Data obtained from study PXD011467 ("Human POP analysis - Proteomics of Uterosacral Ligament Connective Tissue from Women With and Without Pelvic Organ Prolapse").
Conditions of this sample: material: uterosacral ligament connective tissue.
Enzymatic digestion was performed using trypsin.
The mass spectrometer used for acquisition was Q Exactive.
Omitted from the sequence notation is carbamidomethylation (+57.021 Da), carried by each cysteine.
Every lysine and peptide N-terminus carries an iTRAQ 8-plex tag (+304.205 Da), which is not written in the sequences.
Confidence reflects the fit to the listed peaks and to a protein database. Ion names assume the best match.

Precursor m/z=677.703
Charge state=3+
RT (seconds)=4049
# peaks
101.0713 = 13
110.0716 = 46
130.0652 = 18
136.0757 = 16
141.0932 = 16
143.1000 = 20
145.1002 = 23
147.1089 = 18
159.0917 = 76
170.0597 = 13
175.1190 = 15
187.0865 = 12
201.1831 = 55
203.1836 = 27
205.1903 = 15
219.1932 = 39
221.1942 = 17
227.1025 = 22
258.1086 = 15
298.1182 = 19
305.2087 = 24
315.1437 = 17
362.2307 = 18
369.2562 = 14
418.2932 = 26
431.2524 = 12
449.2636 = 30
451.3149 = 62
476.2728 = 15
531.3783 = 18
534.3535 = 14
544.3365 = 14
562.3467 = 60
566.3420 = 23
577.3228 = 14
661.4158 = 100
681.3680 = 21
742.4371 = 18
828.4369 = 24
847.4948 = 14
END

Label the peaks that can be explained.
{"y_1": 451.3149, "y_2": 566.3420, "y_3": 681.3680, "y_4": 828.4369, "b_1": 362.2307, "b_2": 449.2636, "b_3": 562.3467, "b_4": 661.4158, "b_5": 847.4948, "b_2-H2O": 431.2524, "b_3-H2O": 544.3365, "a_3": 534.3535, "int QE": 258.1086, "int WQ": 315.1437, "Imm-Q": 101.0713, "Imm-W": 159.0917, "tag ion": 305.2087}

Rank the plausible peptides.
GSIVWQEVFDDK
Posterior probability: 99%

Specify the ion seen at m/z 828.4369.
The ion observed at m/z 828.4369 is y_4. It represents the last 4 residues (FDDK), charge 1+.

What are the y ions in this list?
y1, y2, y3 and y4.

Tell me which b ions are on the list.
b1, b2, b3, b4 and b5.

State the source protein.
Beta-hexosaminidase subunit beta (HEXB, P07686), residues 401 to 412.